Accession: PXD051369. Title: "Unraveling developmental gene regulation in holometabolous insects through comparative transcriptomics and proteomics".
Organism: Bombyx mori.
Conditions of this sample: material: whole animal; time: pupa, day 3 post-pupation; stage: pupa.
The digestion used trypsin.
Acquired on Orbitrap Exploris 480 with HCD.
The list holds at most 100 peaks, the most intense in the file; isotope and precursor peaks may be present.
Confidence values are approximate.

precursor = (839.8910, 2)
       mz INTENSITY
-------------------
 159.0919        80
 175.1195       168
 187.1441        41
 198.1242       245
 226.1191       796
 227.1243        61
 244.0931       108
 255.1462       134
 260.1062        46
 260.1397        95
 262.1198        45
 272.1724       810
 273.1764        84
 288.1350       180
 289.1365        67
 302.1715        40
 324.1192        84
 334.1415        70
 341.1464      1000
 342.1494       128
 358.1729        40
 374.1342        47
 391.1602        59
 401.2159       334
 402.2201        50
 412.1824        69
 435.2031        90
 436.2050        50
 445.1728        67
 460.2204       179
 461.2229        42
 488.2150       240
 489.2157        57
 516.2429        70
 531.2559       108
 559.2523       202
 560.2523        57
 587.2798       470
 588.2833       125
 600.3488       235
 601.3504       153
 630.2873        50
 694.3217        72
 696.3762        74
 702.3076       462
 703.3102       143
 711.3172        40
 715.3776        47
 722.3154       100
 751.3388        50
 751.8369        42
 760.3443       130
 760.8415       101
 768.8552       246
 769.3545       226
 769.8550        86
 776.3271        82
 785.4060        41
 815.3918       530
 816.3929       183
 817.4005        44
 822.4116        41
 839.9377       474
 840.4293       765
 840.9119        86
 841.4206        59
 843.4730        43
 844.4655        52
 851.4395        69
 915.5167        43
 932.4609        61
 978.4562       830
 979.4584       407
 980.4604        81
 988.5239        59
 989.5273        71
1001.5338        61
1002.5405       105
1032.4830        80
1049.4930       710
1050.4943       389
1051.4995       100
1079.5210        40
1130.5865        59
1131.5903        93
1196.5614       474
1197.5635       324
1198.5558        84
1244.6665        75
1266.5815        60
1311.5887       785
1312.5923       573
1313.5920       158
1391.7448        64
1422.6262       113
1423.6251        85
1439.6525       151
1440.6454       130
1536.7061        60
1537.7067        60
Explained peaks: [(175.1195, "y1"), (198.1242, "int(PQ-CO)"), (226.1191, "int(PQ)"), (227.1243, "int(PQ)+i"), (244.0931, "int(QD)"), (255.1462, "y2-NH3"), (272.1724, "y2"), (273.1764, "y2+i"), (334.1415, "int(DFA)"), (341.1464, "int(PQD)"), (342.1494, "int(PQD)+i"), (391.1602, "int(QDF)"), (401.2159, "y3"), (402.2201, "y3+i"), (412.1824, "int(APQD)"), (488.2150, "int(PQDF)"), (489.2157, "int(PQDF)+i"), (516.2429, "y4"), (559.2523, "int(PQDFA)"), (560.2523, "int(PQDFA)+i"), (587.2798, "y5"), (588.2833, "y5+i"), (630.2873, "b6"), (702.3076, "y6"), (703.3102, "y6+i"), (711.3172, "y12-H2O²⁺"), (722.3154, "int(PQDFAY)"), (760.3443, "y13-NH3²⁺"), (760.8415, "y13-NH3²⁺+i"), (768.8552, "y13²⁺"), (769.3545, "y13²⁺+i"), (769.8550, "y13²⁺+2i"), (815.3918, "y7"), (816.3929, "y7+i"), (817.4005, "y7+2i"), (978.4562, "y8"), (979.4584, "y8+i"), (980.4604, "y8+2i"), (1049.4930, "y9"), (1050.4943, "y9+i"), (1051.4995, "y9+2i"), (1196.5614, "y10"), (1197.5635, "y10+i"), (1311.5887, "y11"), (1312.5923, "y11+i"), (1313.5920, "y11+2i"), (1422.6262, "y12-NH3"), (1423.6251, "y12-NH3+i"), (1439.6525, "y12"), (1440.6454, "y12+i"), (1536.7061, "y13"), (1537.7067, "y13+i")]
ID: AAPQDFAYIDADEPR
Confidence: almost certain
Elemental formula: C74H107N19O26; Bond coverage: 13 of 14; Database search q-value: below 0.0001; Measured neutral mass: 1677.767 Da
Apparently also in the isolation window: TWFLESAKDPSAVAR (2+, m/z 839.43): b2 288.1350, b3 435.2031, y6 600.3488, y7 715.3776, y8 843.4730, y10 1001.5338, y11 1130.5865